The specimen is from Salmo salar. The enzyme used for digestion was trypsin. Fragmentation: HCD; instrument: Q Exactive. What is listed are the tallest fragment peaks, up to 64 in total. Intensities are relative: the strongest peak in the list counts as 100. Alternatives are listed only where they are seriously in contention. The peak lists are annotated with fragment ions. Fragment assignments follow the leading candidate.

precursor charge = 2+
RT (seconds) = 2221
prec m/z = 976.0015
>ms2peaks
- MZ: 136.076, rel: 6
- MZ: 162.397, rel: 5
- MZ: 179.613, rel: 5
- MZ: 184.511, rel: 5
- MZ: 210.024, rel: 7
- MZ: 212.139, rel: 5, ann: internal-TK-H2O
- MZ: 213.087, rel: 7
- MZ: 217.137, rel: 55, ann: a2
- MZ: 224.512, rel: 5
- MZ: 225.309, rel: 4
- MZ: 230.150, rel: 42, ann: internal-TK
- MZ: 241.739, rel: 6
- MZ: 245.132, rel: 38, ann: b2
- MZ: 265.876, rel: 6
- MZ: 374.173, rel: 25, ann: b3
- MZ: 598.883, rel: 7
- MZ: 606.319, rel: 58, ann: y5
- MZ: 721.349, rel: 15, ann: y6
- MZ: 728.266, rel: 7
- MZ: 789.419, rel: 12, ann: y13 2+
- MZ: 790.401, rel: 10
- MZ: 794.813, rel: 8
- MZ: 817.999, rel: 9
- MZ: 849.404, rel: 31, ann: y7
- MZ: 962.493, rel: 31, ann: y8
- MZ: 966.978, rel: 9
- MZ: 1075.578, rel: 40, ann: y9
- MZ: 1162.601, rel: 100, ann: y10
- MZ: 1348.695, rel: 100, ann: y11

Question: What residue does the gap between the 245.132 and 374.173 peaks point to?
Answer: Between the peaks lies a gap of 129.041, matching glutamate (E), for which the residue mass is 129.043.

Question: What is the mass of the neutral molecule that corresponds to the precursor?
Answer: (m/z − 1.00728) × 2 = 1949.988 Da.

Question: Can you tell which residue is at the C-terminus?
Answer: Arginine (R)

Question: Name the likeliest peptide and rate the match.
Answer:
* MLETKWSLLQDQTTTR 99%